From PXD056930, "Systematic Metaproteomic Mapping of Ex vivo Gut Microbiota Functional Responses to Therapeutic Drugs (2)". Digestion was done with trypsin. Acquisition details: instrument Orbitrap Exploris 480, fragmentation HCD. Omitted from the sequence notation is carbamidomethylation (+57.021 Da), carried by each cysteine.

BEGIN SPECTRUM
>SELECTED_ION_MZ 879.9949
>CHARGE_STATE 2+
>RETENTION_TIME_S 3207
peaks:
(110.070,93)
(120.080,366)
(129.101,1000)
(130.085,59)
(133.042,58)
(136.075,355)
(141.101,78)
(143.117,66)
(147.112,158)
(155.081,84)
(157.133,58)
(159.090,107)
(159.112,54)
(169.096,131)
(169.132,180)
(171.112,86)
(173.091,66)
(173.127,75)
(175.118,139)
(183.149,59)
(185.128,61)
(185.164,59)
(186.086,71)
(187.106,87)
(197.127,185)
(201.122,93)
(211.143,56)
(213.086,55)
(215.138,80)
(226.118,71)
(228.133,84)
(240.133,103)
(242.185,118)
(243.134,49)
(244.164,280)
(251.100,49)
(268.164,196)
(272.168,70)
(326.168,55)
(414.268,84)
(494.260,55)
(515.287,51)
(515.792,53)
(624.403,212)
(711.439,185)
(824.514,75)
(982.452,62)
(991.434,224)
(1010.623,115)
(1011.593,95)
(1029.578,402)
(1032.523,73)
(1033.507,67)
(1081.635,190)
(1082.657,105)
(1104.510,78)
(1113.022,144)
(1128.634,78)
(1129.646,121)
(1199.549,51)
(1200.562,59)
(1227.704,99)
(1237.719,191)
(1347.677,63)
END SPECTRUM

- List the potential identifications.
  {"YSTGIGVAWISPLGPLK": "99%"}

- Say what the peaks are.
  - y1, 147.112
- y4, 414.268
- y6, 624.403
- y7, 711.439
- y8, 824.514
- y10, 1081.635
- y12, 1237.719
- b2, 251.100
- y1-H2O, 129.101
- y1-NH3, 130.085
- y2-H2O, 242.185
- internal GIG, 228.133
- internal PLG, 268.164
- imm Y, 136.075
- imm W, 159.090

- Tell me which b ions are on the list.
  b2.

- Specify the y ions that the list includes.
  y1, y4, y6, y7, y8, y10 and y12.